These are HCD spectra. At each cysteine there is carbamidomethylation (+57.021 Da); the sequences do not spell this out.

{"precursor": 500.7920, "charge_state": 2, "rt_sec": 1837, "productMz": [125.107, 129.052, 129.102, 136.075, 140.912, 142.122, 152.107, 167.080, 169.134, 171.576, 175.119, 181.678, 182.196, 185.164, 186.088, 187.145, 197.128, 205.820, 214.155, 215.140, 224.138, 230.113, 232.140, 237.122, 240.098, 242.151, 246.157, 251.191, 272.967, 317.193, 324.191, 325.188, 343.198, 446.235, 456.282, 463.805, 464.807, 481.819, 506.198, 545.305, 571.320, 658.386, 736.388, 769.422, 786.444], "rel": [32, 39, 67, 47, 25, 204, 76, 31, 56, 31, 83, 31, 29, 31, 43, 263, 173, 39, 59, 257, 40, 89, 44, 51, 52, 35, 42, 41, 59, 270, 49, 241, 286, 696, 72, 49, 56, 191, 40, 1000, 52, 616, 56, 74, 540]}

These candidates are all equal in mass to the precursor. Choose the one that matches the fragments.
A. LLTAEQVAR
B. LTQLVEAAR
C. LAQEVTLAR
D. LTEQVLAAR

It's B: LTQLVEAAR. b and y ion matches: 2 for A, 10 for B, 2 for C and 6 for D.

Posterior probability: 0.99
Peak labels: 175.119 [y1], 246.157 [y2], 317.193 [y3], 446.235 [y4], 545.305 [y5], 658.386 [y6], 786.444 [y7], 215.140 [b2], 343.198 [b3], 456.282 [b4], 769.422 [y7-NH3], 197.128 [b2-H2O], 325.188 [b3-H2O], 187.145 [a2], 214.155 [internal-QL-CO], 230.113 [internal-TQ], 242.151 [internal-QL]